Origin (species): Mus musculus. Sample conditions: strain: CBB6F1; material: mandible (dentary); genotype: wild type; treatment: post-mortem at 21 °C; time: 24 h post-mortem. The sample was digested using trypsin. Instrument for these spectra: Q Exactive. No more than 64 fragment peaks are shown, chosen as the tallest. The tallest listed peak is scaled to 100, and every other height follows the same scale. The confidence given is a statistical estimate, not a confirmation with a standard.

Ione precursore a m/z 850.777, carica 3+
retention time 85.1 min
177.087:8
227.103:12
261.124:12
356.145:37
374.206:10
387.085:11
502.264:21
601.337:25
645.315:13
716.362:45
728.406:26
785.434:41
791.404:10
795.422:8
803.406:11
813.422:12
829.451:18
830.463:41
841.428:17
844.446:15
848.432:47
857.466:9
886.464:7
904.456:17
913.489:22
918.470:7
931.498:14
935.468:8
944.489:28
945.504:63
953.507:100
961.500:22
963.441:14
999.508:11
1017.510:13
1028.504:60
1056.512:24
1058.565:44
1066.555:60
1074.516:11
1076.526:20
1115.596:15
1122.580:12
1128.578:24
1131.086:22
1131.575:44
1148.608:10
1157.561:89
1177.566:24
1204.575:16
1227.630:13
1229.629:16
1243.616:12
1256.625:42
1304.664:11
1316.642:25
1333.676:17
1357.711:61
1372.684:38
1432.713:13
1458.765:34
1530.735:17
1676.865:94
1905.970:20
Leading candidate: TKPYIQVDIGGGQTKTFAPEEISA
Estimated confidence: probable
Could also be: -
Formula: C114H180N28O38 | Explained intensity: 39% | Backbone bonds with an ion: 11 of 23 | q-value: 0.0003 | Protein match: Endoplasmic reticulum chaperone BiP (Hspa5, P20029) | Location: 125-148 | Taxon: Mus musculus | Measured neutral mass: 2549.309 Da | Residues the ladder does not order: T1-V7, I9-G10, K15-T16, F17-A18, P19-E20, S23-A24
Annotation: {"177.087": "y2", "356.145": "int PEE", "374.206": "int PYI", "502.264": "int PYIQ", "601.337": "int PYIQV", "645.315": "y6", "716.362": "int PYIQVD", "803.406": "y16²⁺", "830.463": "b7", "844.446": "b16²⁺", "944.489": "b18-H2O²⁺", "945.504": "b8", "953.507": "b18²⁺", "1066.555": "b20²⁺", "1115.596": "b10", "1122.580": "b21-NH3²⁺", "1131.086": "b21²⁺", "1229.629": "b12", "1357.711": "b13", "1458.765": "b14", "1905.970": "b18"}